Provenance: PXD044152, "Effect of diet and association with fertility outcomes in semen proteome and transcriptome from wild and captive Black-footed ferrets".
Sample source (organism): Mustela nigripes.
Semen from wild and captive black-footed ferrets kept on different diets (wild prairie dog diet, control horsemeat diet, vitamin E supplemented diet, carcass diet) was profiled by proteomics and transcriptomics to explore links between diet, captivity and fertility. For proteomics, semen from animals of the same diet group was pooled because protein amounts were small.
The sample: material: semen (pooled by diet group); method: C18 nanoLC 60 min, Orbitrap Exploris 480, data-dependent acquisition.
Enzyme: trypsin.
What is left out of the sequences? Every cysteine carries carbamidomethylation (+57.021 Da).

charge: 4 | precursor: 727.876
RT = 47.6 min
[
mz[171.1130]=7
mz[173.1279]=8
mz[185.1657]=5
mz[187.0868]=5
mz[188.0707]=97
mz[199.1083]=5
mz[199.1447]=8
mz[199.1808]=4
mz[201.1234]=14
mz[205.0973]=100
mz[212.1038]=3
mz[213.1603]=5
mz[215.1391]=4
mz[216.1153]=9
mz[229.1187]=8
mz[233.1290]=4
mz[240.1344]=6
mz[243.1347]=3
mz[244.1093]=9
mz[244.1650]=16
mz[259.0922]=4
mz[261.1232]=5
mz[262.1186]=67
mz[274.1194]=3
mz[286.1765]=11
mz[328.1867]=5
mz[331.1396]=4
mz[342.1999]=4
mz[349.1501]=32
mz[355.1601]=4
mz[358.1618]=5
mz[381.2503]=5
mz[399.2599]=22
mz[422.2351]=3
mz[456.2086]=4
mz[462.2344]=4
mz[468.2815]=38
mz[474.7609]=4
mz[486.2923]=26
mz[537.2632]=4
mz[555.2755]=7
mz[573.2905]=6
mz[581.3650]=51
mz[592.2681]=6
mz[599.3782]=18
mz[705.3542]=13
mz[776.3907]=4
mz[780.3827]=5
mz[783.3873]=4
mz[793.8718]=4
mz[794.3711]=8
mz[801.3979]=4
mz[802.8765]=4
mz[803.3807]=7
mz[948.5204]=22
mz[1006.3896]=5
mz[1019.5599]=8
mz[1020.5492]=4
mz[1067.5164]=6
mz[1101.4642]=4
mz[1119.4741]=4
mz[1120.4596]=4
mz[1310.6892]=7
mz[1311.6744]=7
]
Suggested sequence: AAETTVVEVEEIVDIGSFAPEDIHIPK (60%)
Precursor neutral mass: 2907.475 Da
Ions assigned:
[
mz[171.1130]=7 [none]
mz[173.1279]=8 [none]
mz[185.1657]=5 [none]
mz[187.0868]=5 [none]
mz[188.0707]=97 [none]
mz[199.1083]=5 [none]
mz[199.1447]=8 [none]
mz[199.1808]=4 [none]
mz[201.1234]=14 [none]
mz[205.0973]=100 [none]
mz[212.1038]=3 [none]
mz[213.1603]=5 [none]
mz[215.1391]=4 [none]
mz[216.1153]=9 [none]
mz[229.1187]=8 [none]
mz[233.1290]=4 [none]
mz[240.1344]=6 [none]
mz[243.1347]=3 [none]
mz[244.1093]=9 [none]
mz[244.1650]=16 [y(2)]
mz[259.0922]=4 [none]
mz[261.1232]=5 [none]
mz[262.1186]=67 [none]
mz[274.1194]=3 [none]
mz[286.1765]=11 [none]
mz[328.1867]=5 [none]
mz[331.1396]=4 [none]
mz[342.1999]=4 [none]
mz[349.1501]=32 [none]
mz[355.1601]=4 [b(4)-H2O]
mz[358.1618]=5 [none]
mz[381.2503]=5 [none]
mz[399.2599]=22 [none]
mz[422.2351]=3 [none]
mz[456.2086]=4 [b(5)-H2O]
mz[462.2344]=4 [none]
mz[468.2815]=38 [none]
mz[474.7609]=4 [y(8)++]
mz[486.2923]=26 [none]
mz[537.2632]=4 [none]
mz[555.2755]=7 [b(6)-H2O]
mz[573.2905]=6 [b(6)]
mz[581.3650]=51 [none]
mz[592.2681]=6 [none]
mz[599.3782]=18 [none]
mz[705.3542]=13 [none]
mz[776.3907]=4 [none]
mz[780.3827]=5 [none]
mz[783.3873]=4 [b(8)-H2O]
mz[793.8718]=4 [none]
mz[794.3711]=8 [none]
mz[801.3979]=4 [b(8)]
mz[802.8765]=4 [none]
mz[803.3807]=7 [none]
mz[948.5204]=22 [y(8)]
mz[1006.3896]=5 [none]
mz[1019.5599]=8 [y(9)]
mz[1020.5492]=4 [none]
mz[1067.5164]=6 [none]
mz[1101.4642]=4 [none]
mz[1119.4741]=4 [none]
mz[1120.4596]=4 [none]
mz[1310.6892]=7 [y(12)]
mz[1311.6744]=7 [none]
]